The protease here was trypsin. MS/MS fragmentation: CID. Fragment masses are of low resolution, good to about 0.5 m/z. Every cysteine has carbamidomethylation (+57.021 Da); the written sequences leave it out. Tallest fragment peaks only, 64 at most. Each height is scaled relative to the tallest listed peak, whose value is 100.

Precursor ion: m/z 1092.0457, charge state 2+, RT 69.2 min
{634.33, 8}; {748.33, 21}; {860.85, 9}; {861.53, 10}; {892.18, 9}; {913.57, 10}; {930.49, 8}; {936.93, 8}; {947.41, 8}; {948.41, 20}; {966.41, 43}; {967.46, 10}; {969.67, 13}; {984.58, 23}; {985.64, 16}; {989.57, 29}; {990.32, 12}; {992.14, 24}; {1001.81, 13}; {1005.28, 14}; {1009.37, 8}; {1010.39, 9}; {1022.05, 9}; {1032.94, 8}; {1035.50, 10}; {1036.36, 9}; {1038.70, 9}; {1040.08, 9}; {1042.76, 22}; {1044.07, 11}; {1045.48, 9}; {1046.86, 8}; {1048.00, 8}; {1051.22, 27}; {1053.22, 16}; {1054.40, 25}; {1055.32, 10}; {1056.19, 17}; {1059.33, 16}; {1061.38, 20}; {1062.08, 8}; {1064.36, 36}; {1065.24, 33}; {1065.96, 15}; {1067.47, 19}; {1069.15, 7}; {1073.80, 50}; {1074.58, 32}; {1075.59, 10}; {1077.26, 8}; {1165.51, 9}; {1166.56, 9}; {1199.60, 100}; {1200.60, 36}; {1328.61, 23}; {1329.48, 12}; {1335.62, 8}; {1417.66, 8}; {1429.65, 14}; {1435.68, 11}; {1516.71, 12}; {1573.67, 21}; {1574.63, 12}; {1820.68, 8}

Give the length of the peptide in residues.
A total of 20 residues.

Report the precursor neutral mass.
2182.077 Da, the result of (m/z minus 1.00728) times 2.

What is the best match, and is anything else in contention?
1. TVYVFGSTEPQLLNVDGESK [0.90]
2. TVYVFGSTEPQLLDVNGESK [0.05]
Different peptides fit this precursor.

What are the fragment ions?
y6 634.33
y7 748.33
y16²⁺ 860.85
y8 861.53
b9-H2O 966.41
b9-H2O+i 967.46
b9 984.58
b9+i 985.64
y18²⁺ 992.14
y11 1199.60
y11+i 1200.60
y12 1328.61
y12+i 1329.48
b13-H2O 1417.66
y13 1429.65
b13 1435.68
y14 1516.71
y15 1573.67
y15+i 1574.63
b17 1820.68

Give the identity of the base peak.
The ion y11 accounts for m/z 1199.60: the last 11 residues (PQLLNVDGESK), charge 1+.